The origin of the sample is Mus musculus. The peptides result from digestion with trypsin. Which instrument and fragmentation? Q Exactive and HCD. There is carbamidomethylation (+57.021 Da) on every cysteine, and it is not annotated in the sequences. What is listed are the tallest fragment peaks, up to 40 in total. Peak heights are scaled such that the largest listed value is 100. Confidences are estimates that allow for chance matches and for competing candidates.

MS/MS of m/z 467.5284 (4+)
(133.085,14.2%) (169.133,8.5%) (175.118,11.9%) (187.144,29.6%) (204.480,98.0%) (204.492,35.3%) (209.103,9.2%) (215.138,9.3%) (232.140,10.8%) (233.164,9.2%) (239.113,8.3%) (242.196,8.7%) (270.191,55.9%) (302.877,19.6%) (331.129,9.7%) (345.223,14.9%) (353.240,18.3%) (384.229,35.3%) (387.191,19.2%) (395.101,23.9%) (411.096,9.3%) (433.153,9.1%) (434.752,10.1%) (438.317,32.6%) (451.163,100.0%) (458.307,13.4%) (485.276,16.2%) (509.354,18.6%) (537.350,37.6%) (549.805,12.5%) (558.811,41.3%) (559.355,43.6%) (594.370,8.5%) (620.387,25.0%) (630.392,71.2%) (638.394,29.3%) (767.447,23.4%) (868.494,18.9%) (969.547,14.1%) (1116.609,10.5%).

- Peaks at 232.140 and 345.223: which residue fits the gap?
  Taking the difference yields 113.083, in agreement with leucine or isoleucine (L/I), residue mass 113.084.

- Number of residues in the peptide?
  17 amino acid residues.

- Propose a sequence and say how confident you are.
  1. RLPVATIFTTHATLLGR	very high, 99%

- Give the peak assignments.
  175.118 y1+ | 232.140 y2+ | 345.223 y3+ | 458.307 y4+ | 559.355 y5+ | 630.392 y6+ | 767.447 y7+ | 384.229 y7++ | 868.494 y8+ | 434.752 y8++ | 969.547 y9+ | 485.276 y9++ | 1116.609 y10+ | 558.811 y10++ | 270.191 b2+ | 537.350 b5+ | 638.394 b6+ | 549.805 y10-H2O++ | 620.387 b6-H2O+ | 242.196 a2+ | 509.354 a5+ | 187.144 TI-CO internal | 209.103 HA internal | 215.138 TI internal | 239.113 TH internal

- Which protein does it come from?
  Glycogen [starch] synthase, muscle (Gys1, Q9Z1E4), residues 195 to 211.